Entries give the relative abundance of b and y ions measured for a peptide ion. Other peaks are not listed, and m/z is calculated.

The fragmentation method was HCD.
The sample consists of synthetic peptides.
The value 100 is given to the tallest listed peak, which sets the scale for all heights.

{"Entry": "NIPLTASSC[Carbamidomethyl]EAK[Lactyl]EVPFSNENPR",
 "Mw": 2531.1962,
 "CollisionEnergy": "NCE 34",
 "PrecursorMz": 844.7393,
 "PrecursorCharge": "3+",
 "mz": [175.119, 228.134, 272.172, 325.187, 386.215, 480.730, 515.257, 530.265, 629.300, 697.388, 716.332, 784.420, 863.401, 960.453, 1059.522, 1188.564, 1388.680, 1459.718, 1588.760],
 "relInt": [6, 10, 5, 2, 4, 12, 2, 2, 3, 1, 13, 1, 10, 100, 11, 9, 3, 2, 1],
 "annotation": ["y1+", "b2+", "y2+", "b3+", "y3+", "y8++", "y4+", "y9++", "y5+", "b7+", "y6+", "b8+", "y7+", "y8+", "y9+", "y10+", "y11+", "y12+", "y13+"]}

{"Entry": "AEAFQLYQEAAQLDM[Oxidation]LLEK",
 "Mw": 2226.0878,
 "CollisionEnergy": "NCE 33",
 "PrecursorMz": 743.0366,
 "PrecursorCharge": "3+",
 "mz": [147.113, 201.087, 272.124, 276.155, 325.183, 660.335, 764.386, 823.398, 877.470, 1005.529, 1076.566, 1080.500],
 "relInt": [73, 100, 50, 28, 19, 23, 53, 24, 68, 28, 33, 22],
 "annotation": ["y1+", "b2+", "b3+", "y2+", "y5++", "b6+", "y6+", "b7+", "y7+", "y8+", "y9+", "b9+"]}

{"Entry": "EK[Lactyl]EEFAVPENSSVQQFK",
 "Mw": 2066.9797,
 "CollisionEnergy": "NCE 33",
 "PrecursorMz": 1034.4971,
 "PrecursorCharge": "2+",
 "mz": [147.113, 294.181, 330.166, 422.240, 459.209, 550.298, 588.251, 649.367, 735.320, 736.399, 806.357, 823.431, 905.425, 937.474, 1066.516, 1131.520, 1163.569, 1262.638, 1333.675, 1480.743],
 "relInt": [3, 4, 18, 4, 10, 11, 5, 3, 2, 5, 8, 3, 2, 7, 3, 3, 100, 13, 7, 3],
 "annotation": ["y1+", "y2+", "b2+", "y3+", "b3+", "y4+", "b4+", "y5+", "b5+", "y6+", "b6+", "y7+", "b7+", "y8+", "y9+", "b9+", "y10+", "y11+", "y12+", "y13+"]}

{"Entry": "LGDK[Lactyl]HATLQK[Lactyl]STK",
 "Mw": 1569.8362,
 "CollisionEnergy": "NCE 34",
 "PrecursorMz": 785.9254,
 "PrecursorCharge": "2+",
 "mz": [147.113, 171.113, 248.160, 286.140, 335.193, 398.203, 486.256, 535.309, 543.301, 618.833, 623.315, 643.359, 663.367, 694.352, 700.873, 729.383, 776.451, 795.400, 877.499, 908.484, 948.536, 1036.542, 1085.595, 1236.658, 1323.690, 1424.738, 1457.759],
 "relInt": [25, 5, 27, 6, 49, 3, 14, 36, 28, 5, 38, 36, 21, 38, 13, 24, 21, 25, 68, 22, 100, 29, 66, 18, 6, 4, 2],
 "annotation": ["y1+", "b2+", "y2+", "b3+", "y3+", "b7++", "b4+", "y4+", "y9++", "b10++", "b5+", "y10++", "y5+", "b6+", "y11++", "y12++", "y6+", "b7+", "y7+", "b8+", "y8+", "b9+", "y9+", "b10+", "b11+", "b12+", "y12+"]}

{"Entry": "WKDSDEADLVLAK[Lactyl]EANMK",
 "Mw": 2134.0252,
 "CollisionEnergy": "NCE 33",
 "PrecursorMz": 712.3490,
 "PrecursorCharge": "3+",
 "mz": [147.113, 278.153, 315.182, 392.196, 396.700, 430.208, 432.218, 463.233, 474.191, 488.760, 517.241, 530.733, 592.276, 632.267, 761.310, 792.392, 832.347, 863.429, 947.374, 976.513, 1060.458, 1075.582, 1159.527, 1272.611, 1343.648],
 "relInt": [17, 14, 4, 28, 8, 2, 8, 31, 17, 7, 3, 7, 43, 8, 14, 68, 8, 100, 81, 88, 63, 17, 37, 5, 6],
 "annotation": ["y1+", "y2+", "b2+", "y3+", "y6++", "b3+", "y7++", "y4+", "b8++", "y8++", "b4+", "b9++", "y5+", "b5+", "b6+", "y6+", "b7+", "y7+", "b8+", "y8+", "b9+", "y9+", "b10+", "b11+", "b12+"]}

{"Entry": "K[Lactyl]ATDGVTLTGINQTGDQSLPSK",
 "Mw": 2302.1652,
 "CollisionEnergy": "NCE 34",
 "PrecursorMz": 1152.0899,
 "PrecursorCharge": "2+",
 "mz": [147.113, 234.145, 272.160, 331.198, 373.208, 444.282, 488.235, 545.257, 644.325, 644.331, 659.372, 745.373, 831.421, 932.468, 1174.570, 1344.675, 1445.723, 1558.807, 1659.855],
 "relInt": [15, 51, 33, 100, 28, 86, 12, 12, 8, 8, 15, 6, 15, 15, 31, 30, 28, 11, 18],
 "annotation": ["y1+", "y2+", "b2+", "y3+", "b3+", "y4+", "b4+", "b5+", "b6+", "y12++", "y6+", "b7+", "y8+", "y9+", "y11+", "y13+", "y14+", "y15+", "y16+"]}

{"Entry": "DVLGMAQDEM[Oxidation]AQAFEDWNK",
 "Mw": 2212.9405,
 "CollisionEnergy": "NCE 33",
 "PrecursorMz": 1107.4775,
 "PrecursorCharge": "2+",
 "mz": [147.113, 215.103, 261.156, 328.187, 385.208, 447.235, 516.249, 562.262, 587.286, 691.305, 715.344, 838.373, 909.410, 959.414, 1037.469, 1108.506, 1255.541, 1384.584, 1499.611, 1627.669, 1698.706],
 "relInt": [15, 86, 64, 32, 100, 65, 23, 72, 18, 66, 10, 79, 88, 7, 28, 52, 17, 12, 29, 12, 14],
 "annotation": ["y1+", "b2+", "y2+", "b3+", "b4+", "y3+", "b5+", "y4+", "b6+", "y5+", "b7+", "y6+", "y7+", "b9+", "y8+", "y9+", "y10+", "y11+", "y12+", "y13+", "y14+"]}

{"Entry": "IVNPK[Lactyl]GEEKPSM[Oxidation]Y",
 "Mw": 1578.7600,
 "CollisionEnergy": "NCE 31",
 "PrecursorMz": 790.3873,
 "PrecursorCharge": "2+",
 "mz": [182.081, 213.160, 327.203, 329.117, 513.201, 534.290, 578.763, 624.372, 627.290, 641.296, 681.393, 684.311, 770.339, 810.436, 899.382, 939.478, 956.403, 1156.519, 1251.658, 1253.572, 1367.615, 1466.683],
 "relInt": [5, 64, 36, 4, 37, 2, 9, 4, 100, 14, 1, 13, 11, 3, 3, 3, 40, 10, 2, 36, 10, 3],
 "annotation": ["y1+", "b2+", "b3+", "y2+", "y4+", "b9++", "y9++", "b5+", "y10++", "y5+", "b6+", "y11++", "y6+", "b7+", "y7+", "b8+", "y8+", "y9+", "b11+", "y10+", "y11+", "y12+"]}

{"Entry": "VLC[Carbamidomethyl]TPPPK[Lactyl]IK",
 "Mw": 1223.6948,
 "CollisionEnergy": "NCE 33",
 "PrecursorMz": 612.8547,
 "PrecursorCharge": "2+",
 "mz": [147.113, 213.160, 327.713, 373.190, 376.239, 460.313, 557.366, 571.291, 654.419, 751.471, 852.519],
 "relInt": [6, 25, 2, 2, 21, 1, 15, 1, 40, 100, 19],
 "annotation": ["y1+", "b2+", "y5++", "b3+", "y6++", "y3+", "y4+", "b5+", "y5+", "y6+", "y7+"]}